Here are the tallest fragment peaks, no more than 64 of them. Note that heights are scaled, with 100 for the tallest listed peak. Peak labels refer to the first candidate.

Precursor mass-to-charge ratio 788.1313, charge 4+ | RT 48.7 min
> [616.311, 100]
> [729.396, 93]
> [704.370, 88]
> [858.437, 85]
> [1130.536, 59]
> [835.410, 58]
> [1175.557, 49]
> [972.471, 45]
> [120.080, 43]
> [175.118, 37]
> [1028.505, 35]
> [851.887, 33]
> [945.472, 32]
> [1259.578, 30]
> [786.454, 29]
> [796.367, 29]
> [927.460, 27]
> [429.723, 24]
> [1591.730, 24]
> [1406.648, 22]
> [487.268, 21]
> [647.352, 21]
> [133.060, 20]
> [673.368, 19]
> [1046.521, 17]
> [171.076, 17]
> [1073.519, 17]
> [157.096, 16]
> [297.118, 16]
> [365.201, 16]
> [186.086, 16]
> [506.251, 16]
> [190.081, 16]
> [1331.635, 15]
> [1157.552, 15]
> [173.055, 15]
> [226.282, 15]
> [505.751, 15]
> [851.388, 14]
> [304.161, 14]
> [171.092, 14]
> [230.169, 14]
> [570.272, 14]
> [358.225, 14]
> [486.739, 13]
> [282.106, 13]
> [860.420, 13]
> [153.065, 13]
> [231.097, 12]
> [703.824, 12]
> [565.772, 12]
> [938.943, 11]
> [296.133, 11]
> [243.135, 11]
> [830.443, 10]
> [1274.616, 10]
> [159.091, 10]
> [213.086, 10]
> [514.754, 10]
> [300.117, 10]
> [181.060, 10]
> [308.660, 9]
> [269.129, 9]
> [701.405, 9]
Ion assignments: y1 +R 175.118, y2 +E 304.161, y5 +PFV 647.352, y6 +G 704.370, y7 +M 835.410, y8 +H 972.471, y8^2 486.739, y9 +T 1073.519, y10 +G 1130.536, y10^2 565.772, y11 +E 1259.578, y12 +F 1406.648, y12^2 703.824, y15 +GGA 1591.730, y15^2 796.367, b1 +[TMT6plex]-Q 358.225, b2 +E 487.268, b3 +E 616.311, b4 +L 729.396, b5 +E 858.437, b6 +S 945.472, b7 +T 1046.521, b8 +E 1175.557, b9 +V 1274.616, b10 +G 1331.635, y16-H2O^2 851.388, y16-NH3^2 851.887, b6-H2O 927.460, b7-H2O 1028.505, b8-H2O 1157.552, a4 701.405, a5 830.443, int. VG 157.096, int. QG 186.086, int. TE-H2O 213.086, int. TE 231.097, int. EL 243.135, int. GTH 296.133, immonium F 120.080, whole tag 230.169
Hits: {"[TMT6plex]-QEELESTEVGVQGGAFEGTHMGPFVER": "99%"}
Precursor error: -0.4 ppm; Matched intensity: 77%; Backbone bonds with an ion: 21 of 26; Protein: EH domain-containing protein 2 (EHD2, Q9NZN4); Residues: 399-425; Precursor neutral mass: 3148.496 Da; Order not fixed by the main ion series: V11-Q12, G13-A15, P23-V25

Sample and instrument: The sample was obtained from Homo sapiens. Sample details: strain: SaOS-2; material: osteosarcoma cells; tmt mix: MST4 overexpression and empty vector control, three replicates each. Peptides were generated by digestion with trypsin. The mass spectrometer used was Orbitrap Fusion, with HCD as the fragmentation method.